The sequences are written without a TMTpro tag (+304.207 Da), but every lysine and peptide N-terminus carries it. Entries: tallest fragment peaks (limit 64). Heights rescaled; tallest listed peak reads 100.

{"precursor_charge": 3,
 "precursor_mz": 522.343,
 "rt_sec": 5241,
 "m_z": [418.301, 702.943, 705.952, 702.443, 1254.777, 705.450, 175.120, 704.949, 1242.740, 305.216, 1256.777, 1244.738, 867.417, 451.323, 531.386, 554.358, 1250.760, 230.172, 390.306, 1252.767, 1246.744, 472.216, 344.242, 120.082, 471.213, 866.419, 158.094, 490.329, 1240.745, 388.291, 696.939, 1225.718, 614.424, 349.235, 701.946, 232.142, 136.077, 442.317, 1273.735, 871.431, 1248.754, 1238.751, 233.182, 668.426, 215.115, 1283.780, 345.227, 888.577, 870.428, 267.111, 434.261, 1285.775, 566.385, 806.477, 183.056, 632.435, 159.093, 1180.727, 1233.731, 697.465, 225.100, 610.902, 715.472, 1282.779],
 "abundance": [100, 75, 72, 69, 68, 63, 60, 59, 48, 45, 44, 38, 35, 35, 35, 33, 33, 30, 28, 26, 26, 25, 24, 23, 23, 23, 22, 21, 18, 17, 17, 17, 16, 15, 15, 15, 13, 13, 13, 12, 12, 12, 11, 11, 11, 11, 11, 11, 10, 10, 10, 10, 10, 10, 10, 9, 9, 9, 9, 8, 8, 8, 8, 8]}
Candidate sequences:
#1 EKIQLLGR [high, 90%]
PTMs: only the fixed ones
Calculated monoisotopic mass: 1563.9958 Da
Matched intensity: 15%
Cleavages seen: 6 of 7
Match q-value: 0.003
Peak identities: y(1)-NH3 158.094, y(1) 175.120, y(2)-NH3 215.115, y(2) 232.142, whole tag 305.216, y(3) 345.227, b(1) 434.261, b(3)++ 490.329, b(4)++ 554.358, y(7)++ 566.385, b(5)++ 610.902

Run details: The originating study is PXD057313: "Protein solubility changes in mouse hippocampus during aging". Sample species: Mus musculus. Sample details: run type: fraction series; material: hippocampus; fraction: 15. The digest was prepared with trypsin. Measured on Orbitrap Exploris 480 (HCD).